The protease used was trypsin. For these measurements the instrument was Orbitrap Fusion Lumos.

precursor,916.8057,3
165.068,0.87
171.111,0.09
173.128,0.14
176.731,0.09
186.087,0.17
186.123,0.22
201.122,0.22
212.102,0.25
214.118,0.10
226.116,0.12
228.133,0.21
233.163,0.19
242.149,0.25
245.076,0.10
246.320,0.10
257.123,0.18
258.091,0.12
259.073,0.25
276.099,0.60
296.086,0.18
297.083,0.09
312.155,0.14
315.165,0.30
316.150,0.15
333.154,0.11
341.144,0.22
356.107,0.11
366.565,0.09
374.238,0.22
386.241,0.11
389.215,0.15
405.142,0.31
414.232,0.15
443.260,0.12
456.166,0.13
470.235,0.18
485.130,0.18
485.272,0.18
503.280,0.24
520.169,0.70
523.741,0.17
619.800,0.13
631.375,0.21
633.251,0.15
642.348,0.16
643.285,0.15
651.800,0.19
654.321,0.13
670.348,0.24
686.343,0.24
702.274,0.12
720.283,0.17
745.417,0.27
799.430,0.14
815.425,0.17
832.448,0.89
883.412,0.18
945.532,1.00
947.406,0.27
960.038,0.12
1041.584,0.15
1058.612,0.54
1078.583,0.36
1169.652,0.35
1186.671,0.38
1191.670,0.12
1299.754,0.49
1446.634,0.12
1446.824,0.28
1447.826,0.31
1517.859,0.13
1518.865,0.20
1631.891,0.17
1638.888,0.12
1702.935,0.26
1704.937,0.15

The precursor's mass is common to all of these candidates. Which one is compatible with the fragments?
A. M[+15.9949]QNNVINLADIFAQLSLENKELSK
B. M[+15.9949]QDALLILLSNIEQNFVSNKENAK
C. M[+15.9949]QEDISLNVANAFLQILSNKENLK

Option C. Matched b and y ions per candidate: 2 for A, 1 for B and 19 for C.

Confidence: almost certain
Explained peaks: 171.111 internal VA, 173.128 internal IS-CO, 186.087 internal AN, 186.123 internal NV-CO, 201.122 internal IS, 212.102 b2-CH4SO, 214.118 internal NV, 228.133 internal LN, 242.149 internal LQ, 245.076 internal ED, 257.123 internal ANA, 258.091 b2-H2O, 259.073 b2-NH3, 276.099 b2, 315.165 internal SLN, 316.150 internal DIS, 333.154 internal NAF, 341.144 b3-CH4SO, 374.238 y3, 389.215 internal FLQ, 405.142 b3, 414.232 internal SLNV, 443.260 internal LSNK, 485.272 y4-H2O, 503.280 y4, 520.169 b4, 631.375 y5, 633.251 b5, 702.274 b6-H2O, 720.283 b6, 745.417 y6, 815.425 y7-NH3, 832.448 y7, 883.412 b8-CH4SO, 945.532 y8, 947.406 b8, 1041.584 y9-NH3, 1058.612 y9, 1169.652 y10-NH3, 1186.671 y10, 1299.754 y11, 1446.824 y12, 1447.826 y12 isotope, 1517.859 y13, 1518.865 y13 isotope, 1631.891 y14, 1702.935 y15